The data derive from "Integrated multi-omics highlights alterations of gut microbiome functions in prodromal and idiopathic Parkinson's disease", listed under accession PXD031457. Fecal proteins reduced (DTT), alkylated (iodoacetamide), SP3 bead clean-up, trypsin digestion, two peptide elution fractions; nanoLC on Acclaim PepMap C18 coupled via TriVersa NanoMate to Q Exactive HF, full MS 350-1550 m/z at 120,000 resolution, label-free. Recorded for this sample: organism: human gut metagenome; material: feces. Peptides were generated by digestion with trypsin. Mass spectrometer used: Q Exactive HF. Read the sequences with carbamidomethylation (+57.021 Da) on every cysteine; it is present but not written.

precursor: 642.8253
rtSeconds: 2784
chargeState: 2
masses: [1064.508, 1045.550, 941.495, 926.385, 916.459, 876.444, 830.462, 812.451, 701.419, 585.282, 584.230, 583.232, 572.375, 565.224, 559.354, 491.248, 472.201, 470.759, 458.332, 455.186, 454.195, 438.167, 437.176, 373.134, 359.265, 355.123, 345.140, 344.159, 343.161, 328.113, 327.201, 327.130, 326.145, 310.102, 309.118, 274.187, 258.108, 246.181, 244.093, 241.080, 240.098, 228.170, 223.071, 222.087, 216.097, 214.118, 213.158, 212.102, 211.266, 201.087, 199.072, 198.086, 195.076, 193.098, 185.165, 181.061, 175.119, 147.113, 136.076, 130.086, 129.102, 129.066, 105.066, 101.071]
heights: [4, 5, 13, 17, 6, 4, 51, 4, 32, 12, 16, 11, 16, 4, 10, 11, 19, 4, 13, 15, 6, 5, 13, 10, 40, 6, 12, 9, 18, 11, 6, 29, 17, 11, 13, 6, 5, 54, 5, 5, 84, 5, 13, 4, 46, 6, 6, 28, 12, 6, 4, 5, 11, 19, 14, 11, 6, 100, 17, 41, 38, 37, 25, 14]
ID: [-17.0265]-QQSQEENVIVK
Match confidence: 0.99
Modifications: cyclisation to pyroglutamate on the N-terminus
Error: +0.2 ppm
Precursor neutral mass: 1283.636 Da
Ion assignments: y1 (147.113); y2 (246.181); y3 (359.265); y4 (458.332); y5 (572.375); y6 (701.419); y7 (830.462); y9 (1045.550); b2 (240.098); b3 (327.130); b4 (455.186); b5 (584.230); b8 (926.385); y1-H2O (129.102); y1-NH3 (130.086); y2-H2O (228.170); y7-H2O (812.451); y8-NH3 (941.495); y8-H2O++ (470.759); b2-H2O (222.087); b2-NH3 (223.071); b3-H2O (309.118); b3-NH3 (310.102); b4-H2O (437.176); a2 (212.102); VI-CO internal (185.165); QS-H2O internal (198.086); VI internal (213.158); NV internal (214.118); QS internal (216.097); EN internal (244.093); QE internal (258.108); NVI internal (327.201); ENV internal (343.161); SQE internal (345.140); EEN-H2O internal (355.123); EEN internal (373.134); EENV internal (472.201); imm(Q) (101.071)